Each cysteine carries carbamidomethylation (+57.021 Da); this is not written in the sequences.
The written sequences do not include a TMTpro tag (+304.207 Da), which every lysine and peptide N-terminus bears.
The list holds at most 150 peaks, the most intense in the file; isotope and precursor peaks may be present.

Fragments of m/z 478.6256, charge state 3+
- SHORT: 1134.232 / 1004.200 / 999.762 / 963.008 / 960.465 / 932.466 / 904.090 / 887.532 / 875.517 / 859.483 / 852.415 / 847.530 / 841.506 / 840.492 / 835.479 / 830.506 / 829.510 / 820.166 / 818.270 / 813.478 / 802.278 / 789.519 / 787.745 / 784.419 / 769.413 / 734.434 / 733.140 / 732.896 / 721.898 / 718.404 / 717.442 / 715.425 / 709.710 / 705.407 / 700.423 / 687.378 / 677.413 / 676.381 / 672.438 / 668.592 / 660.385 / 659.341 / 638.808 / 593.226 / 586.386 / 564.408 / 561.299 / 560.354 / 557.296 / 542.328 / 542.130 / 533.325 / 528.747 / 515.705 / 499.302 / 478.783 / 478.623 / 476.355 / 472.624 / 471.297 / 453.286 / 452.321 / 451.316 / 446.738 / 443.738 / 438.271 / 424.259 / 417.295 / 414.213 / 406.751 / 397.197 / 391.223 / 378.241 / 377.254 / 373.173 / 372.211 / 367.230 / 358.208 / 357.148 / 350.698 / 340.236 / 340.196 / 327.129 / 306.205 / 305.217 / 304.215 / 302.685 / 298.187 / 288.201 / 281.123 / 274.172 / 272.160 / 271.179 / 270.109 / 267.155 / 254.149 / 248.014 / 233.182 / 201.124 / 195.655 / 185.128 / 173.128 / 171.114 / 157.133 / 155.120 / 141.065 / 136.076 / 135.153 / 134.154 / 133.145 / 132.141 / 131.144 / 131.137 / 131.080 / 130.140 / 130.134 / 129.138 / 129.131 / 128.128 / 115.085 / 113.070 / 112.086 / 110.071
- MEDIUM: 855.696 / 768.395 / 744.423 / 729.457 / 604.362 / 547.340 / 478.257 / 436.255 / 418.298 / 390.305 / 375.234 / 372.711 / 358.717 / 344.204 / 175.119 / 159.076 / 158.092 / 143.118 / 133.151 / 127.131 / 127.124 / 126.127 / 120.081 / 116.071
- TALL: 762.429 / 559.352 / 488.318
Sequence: LEGTGLALSLR [confident, 99%]
Modifications: only the fixed ones | Share of listed intensity explained: 61% | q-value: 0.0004 | Order not shown by the fragments: none
Annotation:
m/z 175.119: y1
m/z 288.201: y2
m/z 375.234: y3
m/z 488.318: y4
m/z 559.352: y5
m/z 672.438: y6
m/z 729.457: y7
m/z 830.506: y8
m/z 887.532: y9
m/z 418.298: b1
m/z 547.340: b2
m/z 604.362: b3
m/z 705.407: b4
m/z 762.429: b5
m/z 875.517: b6
m/z 158.092: y1-NH3
m/z 271.179: y2-NH3
m/z 358.208: y3-NH3
m/z 471.297: y4-NH3
m/z 542.328: y5-NH3
m/z 813.478: y8-NH3
m/z 406.751: y8-H2O++
m/z 744.423: b5-H2O
m/z 390.305: a1
m/z 677.413: a4
m/z 734.434: a5
m/z 472.624: prec-H2O+++
m/z 478.623: prec+++
m/z 131.080: int(GT-CO)
m/z 141.065: int(GT-H2O)
m/z 143.118: int(GL-CO)
m/z 157.133: int(LA-CO)
m/z 159.076: int(GT)
m/z 171.114: int(GL)
m/z 173.128: int(LS-CO)
m/z 185.128: int(LA)
m/z 201.124: int(LS)
m/z 254.149: int(TGL-H2O)
m/z 272.160: int(TGL)
m/z 112.086: imm. R-NH3
m/z 126.127: reporter ion
m/z 127.124: reporter ion
m/z 127.131: reporter ion
m/z 128.128: reporter ion
m/z 129.131: reporter ion
m/z 129.138: reporter ion
m/z 130.134: reporter ion
m/z 130.140: reporter ion
m/z 131.137: reporter ion
m/z 131.144: reporter ion
m/z 132.141: reporter ion
m/z 133.145: reporter ion
m/z 133.151: reporter ion
m/z 134.154: reporter ion
m/z 135.153: reporter ion
m/z 560.354: y5 13C

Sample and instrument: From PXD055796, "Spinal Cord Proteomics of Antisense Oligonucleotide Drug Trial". Organism: Homo sapiens. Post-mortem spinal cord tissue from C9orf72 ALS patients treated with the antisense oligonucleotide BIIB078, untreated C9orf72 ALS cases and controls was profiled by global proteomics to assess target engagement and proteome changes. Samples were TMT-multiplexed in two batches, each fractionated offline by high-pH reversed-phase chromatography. Recorded for this sample: run type: fraction series; material: spinal cord tissue; extract: high-pH reversed-phase peptide fraction; fraction: 05. The protease used was trypsin. Fragmentation: HCD; instrument: Orbitrap Astral.